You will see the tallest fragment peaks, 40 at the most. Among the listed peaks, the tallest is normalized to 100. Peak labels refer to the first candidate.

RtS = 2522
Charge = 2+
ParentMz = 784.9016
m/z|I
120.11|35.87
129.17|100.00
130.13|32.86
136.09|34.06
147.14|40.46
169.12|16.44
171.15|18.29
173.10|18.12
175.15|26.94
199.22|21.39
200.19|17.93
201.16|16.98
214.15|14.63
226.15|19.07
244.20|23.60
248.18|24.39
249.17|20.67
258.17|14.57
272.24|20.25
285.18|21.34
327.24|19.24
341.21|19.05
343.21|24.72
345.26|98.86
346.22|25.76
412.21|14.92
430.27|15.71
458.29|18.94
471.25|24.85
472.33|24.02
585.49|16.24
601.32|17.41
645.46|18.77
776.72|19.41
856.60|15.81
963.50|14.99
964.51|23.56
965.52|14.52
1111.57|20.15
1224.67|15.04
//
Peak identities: y1 +K (147.14) | y2 +T (248.18) | y3 +P (345.26) | y4 +L (458.29) | b2 +KD (244.20) | b4 +NL (471.25) | b8 (964.51) | b9 +F (1111.57) | b10 +L (1224.67) | y1-H2O (129.17) | y3-H2O (327.24) | b2-H2O (226.15) | b3-NH3 (341.21) | F immonium (120.11) | Y immonium (136.09) | b8 M+1 (965.52)
Candidate: KDNLENYSFLPTK, probability 0.99
Mods: none
Molecular formula: C71H109N17O23
Theoretical neutral mass: 1567.7882 Da
Error: +0.3 ppm
Share of listed intensity explained: 53%
Source protein: Uncharacterized protein (A0A913X4C4)
Observed mass: 1567.789 Da
Residues the ladder does not order: K1-D2, N3-L4, E5-S8

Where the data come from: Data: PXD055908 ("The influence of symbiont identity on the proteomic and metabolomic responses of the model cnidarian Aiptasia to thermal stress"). Biological source: Exaiptasia diaphana. Sample details: material: host tissue fraction (symbionts removed). Enzyme: trypsin. Run on Orbitrap Fusion Lumos, fragmented with HCD. Expect fragment mass errors of up to 0.5 m/z.